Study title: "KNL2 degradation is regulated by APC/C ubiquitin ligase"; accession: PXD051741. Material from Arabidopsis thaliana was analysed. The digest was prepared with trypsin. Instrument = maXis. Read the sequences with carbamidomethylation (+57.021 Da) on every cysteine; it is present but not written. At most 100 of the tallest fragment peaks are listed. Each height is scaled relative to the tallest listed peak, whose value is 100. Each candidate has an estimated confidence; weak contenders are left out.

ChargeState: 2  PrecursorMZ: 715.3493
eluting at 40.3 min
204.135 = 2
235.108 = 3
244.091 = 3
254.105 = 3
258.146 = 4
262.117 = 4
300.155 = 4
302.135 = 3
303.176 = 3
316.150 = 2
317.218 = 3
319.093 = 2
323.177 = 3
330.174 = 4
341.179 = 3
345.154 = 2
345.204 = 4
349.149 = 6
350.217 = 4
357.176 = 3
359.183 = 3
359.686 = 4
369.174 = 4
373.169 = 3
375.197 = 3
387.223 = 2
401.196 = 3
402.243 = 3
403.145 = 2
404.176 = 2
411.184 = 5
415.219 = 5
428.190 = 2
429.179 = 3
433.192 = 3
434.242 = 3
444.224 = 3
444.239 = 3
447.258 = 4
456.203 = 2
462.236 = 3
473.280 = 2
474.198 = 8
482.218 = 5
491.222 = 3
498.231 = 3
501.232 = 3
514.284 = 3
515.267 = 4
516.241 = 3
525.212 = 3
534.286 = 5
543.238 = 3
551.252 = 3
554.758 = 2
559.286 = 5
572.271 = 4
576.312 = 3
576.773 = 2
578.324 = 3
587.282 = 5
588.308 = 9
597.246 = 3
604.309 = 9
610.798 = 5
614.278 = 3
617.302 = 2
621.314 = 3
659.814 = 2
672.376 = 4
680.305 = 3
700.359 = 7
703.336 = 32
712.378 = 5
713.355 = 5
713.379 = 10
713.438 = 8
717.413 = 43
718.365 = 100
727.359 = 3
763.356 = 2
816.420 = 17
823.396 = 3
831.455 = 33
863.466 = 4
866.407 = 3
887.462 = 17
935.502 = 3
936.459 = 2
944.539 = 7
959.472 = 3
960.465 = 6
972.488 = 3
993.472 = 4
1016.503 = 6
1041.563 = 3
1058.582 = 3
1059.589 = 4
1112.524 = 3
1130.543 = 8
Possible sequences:
1) DALNEALN[Deamidated]GEVQR: 0.99
Modifications: deamidation on N8 | Molecular formula: C58H96N18O24 | Calculated monoisotopic mass: 1428.6845 Da | Error: -0.3 ppm | Cleavages seen: 8 of 12 | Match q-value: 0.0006 | Precursor neutral mass: 1428.684 Da | Order not shown by the fragments: D1-L3, G9-E10, Q12-R13
Matched peaks:
| m/z | ion |
|---|---|
| 300.155 | b3 |
| 303.176 | y2 |
| 402.243 | y3 |
| 444.239 | y8^2 |
| 543.238 | b5 |
| 588.308 | y5 |
| 597.246 | b6-NH3 |
| 614.278 | b6 |
| 703.336 | y6 |
| 727.359 | b7 |
| 816.420 | y7 |
| 887.462 | y8 |
| 1016.503 | y9 |
| 1112.524 | y10-H2O |
| 1130.543 | y10 |